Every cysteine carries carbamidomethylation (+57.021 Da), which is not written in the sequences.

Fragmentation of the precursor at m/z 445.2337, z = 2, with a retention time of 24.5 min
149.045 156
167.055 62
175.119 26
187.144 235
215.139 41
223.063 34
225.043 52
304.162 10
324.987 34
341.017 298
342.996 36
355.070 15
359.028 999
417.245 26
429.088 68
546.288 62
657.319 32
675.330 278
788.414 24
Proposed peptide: TLEEIER, 0.99
Chemical formula: C37H64N10O15; Error: -2.7 ppm; Matched intensity: 29%; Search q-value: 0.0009; Observed mass: 888.453 Da
Assigned peaks:
175.119  y1
304.162  y2
417.245  y3
546.288  y4
675.330  y5
788.414  y6
215.139  b2
657.319  y5-18
187.144  a2

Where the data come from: Cleavage enzyme: trypsin. Data were collected with HCD fragmentation on LTQ Orbitrap Elite.